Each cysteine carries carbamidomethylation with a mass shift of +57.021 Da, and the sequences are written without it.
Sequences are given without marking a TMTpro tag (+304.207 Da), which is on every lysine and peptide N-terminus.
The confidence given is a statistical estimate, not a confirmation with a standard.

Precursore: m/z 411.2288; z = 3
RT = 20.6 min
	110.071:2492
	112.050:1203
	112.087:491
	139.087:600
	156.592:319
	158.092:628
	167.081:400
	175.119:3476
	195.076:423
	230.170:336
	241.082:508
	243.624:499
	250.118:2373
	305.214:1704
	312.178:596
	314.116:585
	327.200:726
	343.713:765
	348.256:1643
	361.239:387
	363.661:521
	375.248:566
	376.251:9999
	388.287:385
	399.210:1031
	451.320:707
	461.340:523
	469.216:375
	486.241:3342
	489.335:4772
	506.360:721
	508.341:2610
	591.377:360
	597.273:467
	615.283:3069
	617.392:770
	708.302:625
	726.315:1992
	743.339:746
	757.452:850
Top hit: ALQESSHR (confidence 99%)
Molecular formula: C45[13C]7H87N15[15N]2O17
Share of listed intensity explained: 72%
Cleavages seen: 7 of 7
Protein: Synaptic vesicle 2-related protein (Svop, Q9Z2I7)
Taxon: Rattus norvegicus
Precursor neutral mass: 1230.665 Da
Order not fixed by the main ion series: none
Fragment assignments:
* 175.119 = y1
* 312.178 = y2
* 156.592 = y2^2+
* 399.210 = y3
* 486.241 = y4
* 243.624 = y4^2+
* 615.283 = y5
* 743.339 = y6
* 376.251 = b1
* 489.335 = b2
* 617.392 = b3
* 158.092 = y1-NH3
* 469.216 = y4-NH3
* 597.273 = y5-H2O
* 726.315 = y6-NH3
* 363.661 = y6-NH3^2+
* 348.256 = a1
* 461.340 = a2
* 110.071 = immonium H
* 112.087 = immonium R-NH3
* 305.214 = whole tag

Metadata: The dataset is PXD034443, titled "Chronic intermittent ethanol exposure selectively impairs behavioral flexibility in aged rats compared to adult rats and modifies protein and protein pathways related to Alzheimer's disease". Species sampled: Rattus norvegicus. Sample conditions: material: hippocampus; time: young adult (8 weeks old at start); extract: phosphopeptide enrichment; tmt mix: ethanol gavage and water gavage rats; fraction: 3. Proteolysis was carried out with trypsin. Instrument of acquisition: Q Exactive HF.